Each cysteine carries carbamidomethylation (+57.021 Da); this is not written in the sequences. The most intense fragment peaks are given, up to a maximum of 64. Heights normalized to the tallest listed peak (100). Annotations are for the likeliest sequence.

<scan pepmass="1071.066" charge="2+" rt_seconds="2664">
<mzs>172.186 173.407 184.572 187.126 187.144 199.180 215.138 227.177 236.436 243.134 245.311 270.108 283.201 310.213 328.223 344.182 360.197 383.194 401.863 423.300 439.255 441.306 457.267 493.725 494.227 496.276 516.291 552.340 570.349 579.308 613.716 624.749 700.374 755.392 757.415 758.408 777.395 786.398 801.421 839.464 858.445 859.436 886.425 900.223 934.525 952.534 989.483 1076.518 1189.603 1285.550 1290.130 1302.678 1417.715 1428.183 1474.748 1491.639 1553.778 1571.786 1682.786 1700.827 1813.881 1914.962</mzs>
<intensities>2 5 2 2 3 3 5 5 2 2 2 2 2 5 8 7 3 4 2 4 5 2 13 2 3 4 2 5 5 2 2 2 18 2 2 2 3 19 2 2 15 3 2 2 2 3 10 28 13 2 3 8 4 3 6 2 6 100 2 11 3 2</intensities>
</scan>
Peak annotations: 360.197 y4, 516.291 y6 +GV, 700.374 y8 +PS, 801.421 y9 +T, 858.445 y10 +G, 989.483 y11 +M, 1076.518 y12 +S, 1189.603 y13 +L, 1302.678 y14 +L, 1417.715 y15 +D, 1474.748 y16 +G, 1571.786 y17 +P, 786.398 y17^2+, 1700.827 y18 +E, 1914.962 y20 +TL, 227.177 b2 +IL, 328.223 b3 +T, 441.306 b4 +L, 570.349 b5 +E, 839.464 b8 +PGD, 952.534 b9 +L, 1553.778 y17-H2O, 777.395 y17-H2O^2+, 310.213 b3-H2O, 423.300 b4-H2O, 552.340 b5-H2O, 934.525 b9-H2O, 199.180 a2, 187.144 int LT-CO, 215.138 int LT, 243.134 int LE, 270.108 int PGD, 344.182 int TLE, 383.194 int PGDL, 457.267 int LTLE, 496.276 int PGDLL
Best hit: ILTLEPGDLLSMGTPSGVGAGR - 99%
Modifications: none
Calculated monoisotopic mass: 2140.1198 Da
Matched intensity: 84%
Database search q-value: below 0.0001
Source protein: Ureidoglycolate lyase (FEAC_00460, A0A0D8FY25)
Position in protein: 226-247
Organism: Ferrimicrobium acidiphilum
Neutral mass: 2140.117 Da
Order not shown by the fragments: P15-S16, G17-V18, G19-R22

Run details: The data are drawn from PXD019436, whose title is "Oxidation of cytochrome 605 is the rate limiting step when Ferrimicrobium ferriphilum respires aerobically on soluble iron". Sample source (organism): Ferrimicrobium acidiphilum DSM 19497. Recorded for this sample: strain: DSM 19497; material: cells. Digestion protease: trypsin. Fragmentation: HCD; instrument: Orbitrap Fusion.